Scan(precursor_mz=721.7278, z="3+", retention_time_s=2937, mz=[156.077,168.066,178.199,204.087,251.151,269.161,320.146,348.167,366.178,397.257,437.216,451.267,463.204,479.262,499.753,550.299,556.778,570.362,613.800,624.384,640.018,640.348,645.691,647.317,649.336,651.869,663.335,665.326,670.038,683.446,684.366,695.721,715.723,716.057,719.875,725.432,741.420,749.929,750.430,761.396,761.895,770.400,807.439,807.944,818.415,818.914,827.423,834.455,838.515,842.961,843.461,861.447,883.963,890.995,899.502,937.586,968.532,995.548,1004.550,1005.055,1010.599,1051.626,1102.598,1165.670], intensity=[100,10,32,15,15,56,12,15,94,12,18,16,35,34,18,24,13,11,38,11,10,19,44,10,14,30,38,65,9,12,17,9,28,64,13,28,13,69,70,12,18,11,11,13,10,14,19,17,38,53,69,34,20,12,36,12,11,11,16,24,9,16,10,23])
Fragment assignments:
156.077 y1
251.151 y2-H2O
269.161 y2
348.167 b3-H2O
366.178 b3
397.257 y3
437.216 int DHLA
451.267 a4
479.262 b4
499.753 b9^2+
550.299 b5
556.778 b10^2+
613.800 b11^2+
624.384 y5
645.691 y17^3+
647.317 b6-H2O
651.869 y11^2+
663.335 b12^2+
665.326 b6
715.723 prec-H2O^3+
716.057 prec-NH3^3+
719.875 b13^2+
725.432 y6
741.420 y13-NH3^2+
749.929 y13^2+
750.430 y13^2+ 13C
761.396 b14-H2O^2+
761.895 b14-H2O^2+ 13C
770.400 b14^2+
807.439 y14^2+
807.944 y14^2+ 13C
818.415 b15-H2O^2+
818.914 b15-NH3^2+
827.423 b15^2+
834.455 y15-NH3^2+
838.515 y7
842.961 y15^2+
843.461 y15^2+ 13C
861.447 b8
883.963 b16^2+
890.995 y16-NH3^2+
899.502 y16^2+
937.586 y8
995.548 b18-H2O^2+
1004.550 b18^2+
1005.055 b18^2+ 13C
1051.626 y9
1165.670 y10
Interpretation: LDHLADPVHNNVLTNLKIH [0.99]
PTMs: none | Elemental formula: C96H155N29O28 | Monoisotopic mass: 2162.1596 Da | Precursor error: +0.9 ppm | Explained intensity: 86% | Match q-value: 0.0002 | Observed mass: 2162.162 Da | Order not fixed by the main ion series: L1-D2, P7-V8

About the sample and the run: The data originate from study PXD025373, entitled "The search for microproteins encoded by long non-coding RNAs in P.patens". Species: Physcomitrium patens. A protease was not used on the sample before the peptides were measured. The measurements used Q Exactive HF as the mass spectrometer and HCD for fragmentation.